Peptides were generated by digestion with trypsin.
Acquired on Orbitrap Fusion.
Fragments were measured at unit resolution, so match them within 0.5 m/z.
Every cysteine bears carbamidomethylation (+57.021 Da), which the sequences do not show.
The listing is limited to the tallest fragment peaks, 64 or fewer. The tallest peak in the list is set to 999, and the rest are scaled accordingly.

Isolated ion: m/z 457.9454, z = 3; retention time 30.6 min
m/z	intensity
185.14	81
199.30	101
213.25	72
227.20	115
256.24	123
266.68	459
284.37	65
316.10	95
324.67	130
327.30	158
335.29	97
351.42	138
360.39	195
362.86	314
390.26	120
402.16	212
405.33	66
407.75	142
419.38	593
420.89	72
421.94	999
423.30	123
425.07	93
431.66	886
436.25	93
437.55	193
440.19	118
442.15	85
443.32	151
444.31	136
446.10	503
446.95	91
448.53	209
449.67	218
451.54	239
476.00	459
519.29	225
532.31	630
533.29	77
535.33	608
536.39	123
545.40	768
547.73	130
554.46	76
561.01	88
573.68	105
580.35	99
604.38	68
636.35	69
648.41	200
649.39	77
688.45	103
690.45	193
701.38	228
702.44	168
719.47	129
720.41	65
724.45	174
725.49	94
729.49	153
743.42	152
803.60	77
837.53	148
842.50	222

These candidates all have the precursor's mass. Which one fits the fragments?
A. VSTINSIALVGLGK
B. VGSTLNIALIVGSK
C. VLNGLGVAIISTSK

It's C: VLNGLGVAIISTSK. The matched b and y ions number 0 for A, 1 for B and 13 for C.

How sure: very strong, 99%
Labelled peaks:
ion	m/z
a2	185.14
b2	213.25
y6²⁺	324.67
b3 or b7²⁺	327.30
y3	335.29
y7²⁺	360.39
b8²⁺	362.86
y4-NH3	405.33
b9²⁺	419.38
b10²⁺	476.00
b11²⁺	519.29
y5	535.33
y5+i	536.39
b6	554.46
b12-H2O²⁺	561.01
y12²⁺	580.35
b13-H2O²⁺	604.38
b7-NH3	636.35
y6	648.41
y6+i	649.39
y7	719.47
y7+i	720.41
b8	724.45
b8+i	725.49
b9	837.53